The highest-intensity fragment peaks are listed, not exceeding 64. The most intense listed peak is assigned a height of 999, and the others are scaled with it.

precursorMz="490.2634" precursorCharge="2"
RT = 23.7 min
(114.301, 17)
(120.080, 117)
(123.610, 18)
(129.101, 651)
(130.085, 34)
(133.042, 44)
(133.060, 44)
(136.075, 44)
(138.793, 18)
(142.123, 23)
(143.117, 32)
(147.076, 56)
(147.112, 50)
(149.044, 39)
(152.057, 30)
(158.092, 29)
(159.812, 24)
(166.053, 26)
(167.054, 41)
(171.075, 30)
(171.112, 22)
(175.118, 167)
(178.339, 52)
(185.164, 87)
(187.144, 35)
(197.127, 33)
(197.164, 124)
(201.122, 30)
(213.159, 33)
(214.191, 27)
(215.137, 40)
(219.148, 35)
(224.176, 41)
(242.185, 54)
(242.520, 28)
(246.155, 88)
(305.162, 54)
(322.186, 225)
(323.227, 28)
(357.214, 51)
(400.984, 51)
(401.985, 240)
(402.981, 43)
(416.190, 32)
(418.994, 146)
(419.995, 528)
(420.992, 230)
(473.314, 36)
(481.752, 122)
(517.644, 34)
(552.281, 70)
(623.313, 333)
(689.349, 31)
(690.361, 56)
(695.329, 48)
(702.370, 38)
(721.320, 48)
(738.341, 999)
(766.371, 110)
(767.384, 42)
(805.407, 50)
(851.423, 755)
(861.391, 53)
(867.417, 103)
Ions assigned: y_1 175.118, y_2 322.186, y_4 552.281, y_5 623.313, y_6 738.341, y_7 851.423, b_2 242.185, b_3 357.214, b_7 805.407, y_1-NH3 158.092, y_2-NH3 305.162, y_6-NH3 721.320, b_2-H2O 224.176, a_2 214.191, parent-NH3²⁺ 481.752, imm F 120.080
Possible peptides:
* KLDATEFR [99%]
Mass error: -1.2 ppm; Matched intensity: 46%; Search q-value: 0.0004; Residues the ladder does not order: T5-E6

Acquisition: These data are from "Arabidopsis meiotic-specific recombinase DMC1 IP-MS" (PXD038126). Species of origin: Arabidopsis thaliana. The study searched for regulators of the meiotic recombinase DMC1 stability in Arabidopsis by anti-FLAG immunoprecipitation-mass spectrometry of DMC1-FLAG transgenic plants, with empty-vector (FLAG) plants used to remove background interactors. Candidate interactors were analysed for GO enrichment and DMC1 ubiquitination sites were mapped. The sample: treatment: anti-FLAG immunoprecipitation. Digestion enzyme: trypsin. The mass spectrometer used was Orbitrap Fusion Lumos, with HCD as the fragmentation method.